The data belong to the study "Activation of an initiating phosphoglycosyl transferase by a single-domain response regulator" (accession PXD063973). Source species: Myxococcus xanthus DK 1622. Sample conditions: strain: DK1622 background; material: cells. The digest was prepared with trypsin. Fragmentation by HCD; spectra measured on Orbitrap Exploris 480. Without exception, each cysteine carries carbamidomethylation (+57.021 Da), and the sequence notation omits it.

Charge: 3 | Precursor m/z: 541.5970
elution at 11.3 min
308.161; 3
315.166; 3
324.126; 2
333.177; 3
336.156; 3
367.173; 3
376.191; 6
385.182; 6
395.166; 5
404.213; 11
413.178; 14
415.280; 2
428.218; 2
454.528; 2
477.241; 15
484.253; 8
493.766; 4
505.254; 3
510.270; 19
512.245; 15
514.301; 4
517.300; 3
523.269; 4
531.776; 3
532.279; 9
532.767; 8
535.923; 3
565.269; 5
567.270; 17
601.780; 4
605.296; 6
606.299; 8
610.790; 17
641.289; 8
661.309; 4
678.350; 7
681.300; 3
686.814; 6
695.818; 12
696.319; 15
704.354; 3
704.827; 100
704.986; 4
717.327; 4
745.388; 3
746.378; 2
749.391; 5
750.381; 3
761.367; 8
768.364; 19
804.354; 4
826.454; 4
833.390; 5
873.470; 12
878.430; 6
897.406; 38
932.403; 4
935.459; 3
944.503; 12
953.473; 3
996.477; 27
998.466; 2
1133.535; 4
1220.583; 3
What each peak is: 376.191 (y3 +SNR), 477.241 (y4 +T), 605.296 (y5 +Q), 768.364 (y6 +Y), 897.406 (y7 +E), 996.477 (y8 +V), 1133.535 (y9 +H), 567.270 (y9^2), 610.790 (y10^2 +S), 661.309 (y11^2 +T), 704.827 (y12^2 +S), 761.367 (y13^2 +I), 428.218 (b8^2), 601.780 (y10-H2O^2), 695.818 (y12-H2O^2), 696.319 (y12-NH3^2), 565.269 (b10-NH3^2), 535.923 (prec-NH3^3), 413.178 (int(STSH))
Peptide call: TISTSHVEYQTSNR (confidence 0.99)
Molecular formula: C67H107N21O26
Explained intensity: 57%
Backbone bonds with an ion: 11 of 13
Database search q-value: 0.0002
Measured neutral mass: 1621.769 Da
Residues the ladder does not order: S12-R14